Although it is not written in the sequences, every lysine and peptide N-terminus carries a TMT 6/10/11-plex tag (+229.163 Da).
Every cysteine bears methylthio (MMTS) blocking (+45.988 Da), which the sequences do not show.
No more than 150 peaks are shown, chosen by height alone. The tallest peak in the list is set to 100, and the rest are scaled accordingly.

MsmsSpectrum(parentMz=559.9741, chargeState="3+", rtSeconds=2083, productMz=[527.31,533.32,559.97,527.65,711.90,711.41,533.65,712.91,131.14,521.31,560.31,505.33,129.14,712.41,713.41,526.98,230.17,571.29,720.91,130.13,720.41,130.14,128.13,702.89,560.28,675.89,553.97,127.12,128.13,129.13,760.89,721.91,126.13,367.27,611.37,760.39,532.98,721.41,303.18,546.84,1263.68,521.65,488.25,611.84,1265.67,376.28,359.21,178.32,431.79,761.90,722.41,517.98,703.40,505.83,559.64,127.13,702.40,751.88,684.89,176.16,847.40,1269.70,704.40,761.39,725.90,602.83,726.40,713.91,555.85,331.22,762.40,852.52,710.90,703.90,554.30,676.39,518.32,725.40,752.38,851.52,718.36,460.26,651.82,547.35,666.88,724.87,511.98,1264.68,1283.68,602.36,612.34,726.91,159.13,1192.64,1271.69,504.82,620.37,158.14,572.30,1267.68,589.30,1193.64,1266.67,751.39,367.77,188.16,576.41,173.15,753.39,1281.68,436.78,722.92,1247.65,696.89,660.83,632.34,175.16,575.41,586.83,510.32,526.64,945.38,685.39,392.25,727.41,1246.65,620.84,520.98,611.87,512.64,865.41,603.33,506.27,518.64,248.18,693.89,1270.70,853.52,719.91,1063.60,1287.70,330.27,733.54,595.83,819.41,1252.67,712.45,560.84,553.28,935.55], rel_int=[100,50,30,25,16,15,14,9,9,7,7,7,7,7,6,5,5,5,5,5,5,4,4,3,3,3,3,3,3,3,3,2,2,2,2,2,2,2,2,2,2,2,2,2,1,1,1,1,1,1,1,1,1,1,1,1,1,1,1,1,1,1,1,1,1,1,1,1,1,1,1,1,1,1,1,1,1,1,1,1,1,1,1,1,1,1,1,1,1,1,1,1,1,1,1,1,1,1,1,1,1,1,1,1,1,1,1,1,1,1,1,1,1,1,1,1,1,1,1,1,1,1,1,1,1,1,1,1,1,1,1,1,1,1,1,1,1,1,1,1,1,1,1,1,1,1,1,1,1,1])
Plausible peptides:
- EET[+79.9663]FEKK (almost certain)
Elemental formula: C64[13C]12H124N12[15N]3O24P
Error: +0.6 ppm
Intensity explained: 54%
Bond coverage: 6 of 6
Organism: Mus musculus
Measured neutral mass: 1676.900 Da
Order not shown by the fragments: none
Marked peaks:
m/z 376.28: y1 +K
m/z 733.54: y2 +K
m/z 367.27: y2++
m/z 431.79: y3++ +E
m/z 505.33: y4++ +F
m/z 595.83: y5++ +T[+79.9663]
m/z 359.21: b1 +E
m/z 488.25: b2 +E
m/z 945.38: b5 +T[+79.9663]FE
m/z 651.82: b6++ +K
m/z 546.84: y5-H3PO4++
m/z 586.83: y5-H2O++
m/z 611.37: y6-H3PO4++
m/z 571.29: b3-H3PO4
m/z 718.36: b4-H3PO4
m/z 847.40: b5-H3PO4
m/z 602.83: b6-H3PO4++
m/z 331.22: a1
m/z 460.26: a2
m/z 527.31: p-H3PO4+++
m/z 553.97: p-H2O+++
m/z 559.97: p+++
m/z 230.17: intact tag
m/z 126.13: reporter
m/z 127.12: reporter
m/z 127.13: reporter
m/z 128.13: reporter
m/z 128.13: reporter
m/z 129.13: reporter
m/z 129.14: reporter
m/z 130.13: reporter
m/z 130.14: reporter
m/z 131.14: reporter
m/z 367.77: y2++ iso1
m/z 505.83: y4++ iso1
m/z 527.65: p-H3PO4+++ iso1
m/z 547.35: y5-H3PO4++ iso1
m/z 554.30: p-H2O+++ iso1
m/z 560.31: p+++ iso1
m/z 572.30: b3-H3PO4 iso1
m/z 603.33: b6-H3PO4++ iso1
m/z 611.87: y6-H3PO4++ iso1

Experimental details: The sample comes from Mus musculus. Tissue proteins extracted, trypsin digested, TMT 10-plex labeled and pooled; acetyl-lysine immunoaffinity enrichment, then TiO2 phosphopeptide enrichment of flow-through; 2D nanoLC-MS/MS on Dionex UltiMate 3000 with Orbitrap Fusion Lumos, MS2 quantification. Sample conditions: strain: C57BL/6J; material: quadriceps muscle; extract: TiO2 phosphopeptide enrichment (acetyl-lysine flow-through); sex: female; mixed groups: young, aged, aged + Corylin, pooled reference. Digested with trypsin. The mass spectrometer used for acquisition was Orbitrap Fusion Lumos.